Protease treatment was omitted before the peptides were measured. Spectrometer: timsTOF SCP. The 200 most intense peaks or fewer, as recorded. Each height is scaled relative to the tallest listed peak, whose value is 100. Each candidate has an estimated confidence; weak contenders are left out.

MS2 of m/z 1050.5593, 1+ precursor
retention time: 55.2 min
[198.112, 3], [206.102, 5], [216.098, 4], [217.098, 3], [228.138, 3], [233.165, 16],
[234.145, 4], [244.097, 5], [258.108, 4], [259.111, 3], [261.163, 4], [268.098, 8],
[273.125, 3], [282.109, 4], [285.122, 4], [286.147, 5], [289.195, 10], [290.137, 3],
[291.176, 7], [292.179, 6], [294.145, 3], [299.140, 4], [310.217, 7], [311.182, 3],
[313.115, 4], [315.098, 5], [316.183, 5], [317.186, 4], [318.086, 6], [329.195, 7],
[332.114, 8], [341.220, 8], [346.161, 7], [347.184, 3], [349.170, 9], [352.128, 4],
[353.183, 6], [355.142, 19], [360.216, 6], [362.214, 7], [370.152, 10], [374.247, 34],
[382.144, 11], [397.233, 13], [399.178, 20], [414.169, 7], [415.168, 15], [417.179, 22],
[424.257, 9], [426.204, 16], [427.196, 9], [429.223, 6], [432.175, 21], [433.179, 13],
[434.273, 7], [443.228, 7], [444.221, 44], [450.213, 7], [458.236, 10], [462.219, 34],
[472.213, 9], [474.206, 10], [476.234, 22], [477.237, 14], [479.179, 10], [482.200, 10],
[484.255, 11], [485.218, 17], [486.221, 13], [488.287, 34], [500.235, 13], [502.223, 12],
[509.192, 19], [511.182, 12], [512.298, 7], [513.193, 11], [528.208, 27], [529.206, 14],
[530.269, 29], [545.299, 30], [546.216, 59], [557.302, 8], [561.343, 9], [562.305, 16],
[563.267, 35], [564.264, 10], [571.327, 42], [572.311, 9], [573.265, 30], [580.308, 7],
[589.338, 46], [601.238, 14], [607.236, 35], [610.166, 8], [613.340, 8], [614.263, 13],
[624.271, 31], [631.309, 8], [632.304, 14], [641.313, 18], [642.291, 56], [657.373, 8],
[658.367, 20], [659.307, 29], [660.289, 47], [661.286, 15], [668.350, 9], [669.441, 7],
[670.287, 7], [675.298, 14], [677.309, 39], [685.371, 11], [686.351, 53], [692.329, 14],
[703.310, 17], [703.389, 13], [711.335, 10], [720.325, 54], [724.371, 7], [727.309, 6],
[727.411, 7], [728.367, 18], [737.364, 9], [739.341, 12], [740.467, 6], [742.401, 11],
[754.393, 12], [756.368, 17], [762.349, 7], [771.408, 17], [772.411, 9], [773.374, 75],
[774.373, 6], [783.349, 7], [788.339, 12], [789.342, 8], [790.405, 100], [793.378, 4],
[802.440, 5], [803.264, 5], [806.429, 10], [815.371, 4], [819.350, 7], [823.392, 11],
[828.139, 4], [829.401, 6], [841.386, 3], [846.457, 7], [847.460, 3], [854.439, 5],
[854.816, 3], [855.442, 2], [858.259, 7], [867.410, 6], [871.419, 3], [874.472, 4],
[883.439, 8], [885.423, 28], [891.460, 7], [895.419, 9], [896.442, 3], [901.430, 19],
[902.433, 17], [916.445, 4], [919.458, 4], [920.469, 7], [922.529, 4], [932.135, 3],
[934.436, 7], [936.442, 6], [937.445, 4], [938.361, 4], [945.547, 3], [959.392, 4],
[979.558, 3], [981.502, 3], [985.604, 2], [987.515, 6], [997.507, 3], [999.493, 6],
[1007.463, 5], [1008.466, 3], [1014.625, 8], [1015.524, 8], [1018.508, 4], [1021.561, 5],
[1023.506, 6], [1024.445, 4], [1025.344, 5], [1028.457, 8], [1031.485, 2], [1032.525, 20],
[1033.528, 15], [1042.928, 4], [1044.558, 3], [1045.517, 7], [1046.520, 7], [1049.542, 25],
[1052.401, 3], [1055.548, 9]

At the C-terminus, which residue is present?
Leucine or isoleucine, L/I.

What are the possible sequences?
1. FLINTNSEL, probability 98%

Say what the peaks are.
790.405 b7+; 773.374 b7-NH3+; 686.351 b6-NH3+; 660.289 y6-NH3+; 589.338 b5+; 571.327 b5-H2O+; 677.309 y6+; 563.267 y5+; 462.219 y4+; 488.287 b4+; 374.247 b3+; 659.307 y6-H2O+; 417.179 int. NTNS; 432.175 int. TNSE; 1032.525 parent-H2O+; 901.430 b8-H2O+; 902.433 b8-H2O+ iso1; 233.165 a2+; 1033.528 parent-H2O+ iso1; 661.286 y6-NH3+ iso1; 433.179 int. TNSE iso1; 703.389 b6+; 685.371 b6-H2O+; 564.264 y5+ iso1; 572.311 b5-NH3+; 561.343 a5+; 341.220 int. LIN; 443.228 int. INTN; 891.460 a8+; 774.373 b7-NH3+ iso1; 261.163 b2+; 919.458 b8+

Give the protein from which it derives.
3',5'-cyclic-AMP phosphodiesterase 4C (PDE4C, Q08493), residues 439 to 447 (not unique: other genes encoding it, 3).

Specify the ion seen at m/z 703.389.
That peak, m/z 703.389, is b6+: the first 6 residues (FLINTN), charge 1+.